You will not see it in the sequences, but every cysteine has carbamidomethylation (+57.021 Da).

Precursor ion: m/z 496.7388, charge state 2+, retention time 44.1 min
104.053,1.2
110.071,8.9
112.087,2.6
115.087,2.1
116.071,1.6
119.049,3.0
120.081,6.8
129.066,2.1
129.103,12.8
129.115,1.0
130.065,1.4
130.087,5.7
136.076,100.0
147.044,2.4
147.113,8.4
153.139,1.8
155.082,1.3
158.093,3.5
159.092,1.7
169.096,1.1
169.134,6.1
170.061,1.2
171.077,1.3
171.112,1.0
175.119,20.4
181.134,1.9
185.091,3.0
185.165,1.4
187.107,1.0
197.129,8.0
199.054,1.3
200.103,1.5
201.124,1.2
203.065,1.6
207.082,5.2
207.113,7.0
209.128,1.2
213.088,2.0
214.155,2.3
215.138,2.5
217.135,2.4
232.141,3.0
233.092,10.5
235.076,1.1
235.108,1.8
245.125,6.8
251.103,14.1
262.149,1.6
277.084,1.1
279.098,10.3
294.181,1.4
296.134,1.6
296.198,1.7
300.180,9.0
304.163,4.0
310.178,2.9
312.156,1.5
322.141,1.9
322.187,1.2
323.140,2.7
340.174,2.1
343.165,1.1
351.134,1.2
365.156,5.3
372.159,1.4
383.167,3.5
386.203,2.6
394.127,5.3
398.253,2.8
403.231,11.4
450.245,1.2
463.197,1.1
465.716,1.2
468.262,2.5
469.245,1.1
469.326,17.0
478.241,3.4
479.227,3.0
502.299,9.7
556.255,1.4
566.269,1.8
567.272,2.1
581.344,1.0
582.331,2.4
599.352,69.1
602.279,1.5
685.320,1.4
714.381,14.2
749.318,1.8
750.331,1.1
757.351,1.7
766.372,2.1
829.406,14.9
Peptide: YDDPVVER
Reliability: 99%
Theoretical neutral mass: 991.4611 Da; Precursor error: +2.0 ppm; Bonds covered: 7 of 7; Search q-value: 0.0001; Precursor neutral mass: 991.463 Da; Residues the ladder does not order: none
Annotated peaks:
immonium R-NH3 112.087
immonium R 129.115
immonium Y 136.076
y1-NH3 158.093
int. PV-CO 169.134
y1 175.119
int. DP-CO 185.091
int. PV 197.129
int. DP 213.088
a2 251.103
b2 279.098
int. PVV 296.198
y5++ 300.180
y2 304.163
int. DPV 312.156
y3-NH3 386.203
b3 394.127
y3 403.231
y4 502.299
y5-H2O 581.344
y5-NH3 582.331
y5 599.352
y6 714.381
y7 829.406

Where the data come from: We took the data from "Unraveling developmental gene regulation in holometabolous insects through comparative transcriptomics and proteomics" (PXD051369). The sample under study is from Bombyx mori. Conditions of this sample: material: whole animal; time: egg, freshly laid (white); stage: egg. The sample was digested using trypsin. Peptides were fragmented with HCD and the spectra were recorded on Orbitrap Exploris 480.